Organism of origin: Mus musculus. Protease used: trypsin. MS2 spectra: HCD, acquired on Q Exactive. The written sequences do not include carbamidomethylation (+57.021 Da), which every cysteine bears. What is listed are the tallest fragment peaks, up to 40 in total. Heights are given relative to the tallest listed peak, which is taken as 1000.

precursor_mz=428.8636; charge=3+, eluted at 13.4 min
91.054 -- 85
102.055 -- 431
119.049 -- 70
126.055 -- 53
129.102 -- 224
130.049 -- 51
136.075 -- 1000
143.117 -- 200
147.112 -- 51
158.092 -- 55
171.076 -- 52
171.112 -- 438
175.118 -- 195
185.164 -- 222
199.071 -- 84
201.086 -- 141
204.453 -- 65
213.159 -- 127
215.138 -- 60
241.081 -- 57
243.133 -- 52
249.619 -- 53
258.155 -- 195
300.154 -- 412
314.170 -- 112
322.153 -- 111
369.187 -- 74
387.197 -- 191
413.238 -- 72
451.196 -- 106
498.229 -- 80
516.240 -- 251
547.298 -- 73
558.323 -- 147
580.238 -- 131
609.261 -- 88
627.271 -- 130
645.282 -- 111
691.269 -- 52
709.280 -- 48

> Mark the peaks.
  175.118 y1 +R
  322.153 y2 +M(+15.99)
  451.196 y3 +E
  580.238 y4 +E
  709.280 y5 +E
  171.112 b2 +VA
  300.154 b3 +E
  413.238 b4 +L
  158.092 y1-NH3
  258.155 y2-CH4SO
  387.197 y3-CH4SO
  516.240 y4-CH4SO
  645.282 y5-CH4SO
  691.269 y5-H2O
  143.117 a2
  201.086 AE internal
  215.138 EL-CO internal
  243.133 EL internal
  314.170 AEL internal
  102.055 immonium E
  136.075 immonium Y

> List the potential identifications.
VAELYEEEM(+15.99)R, 99%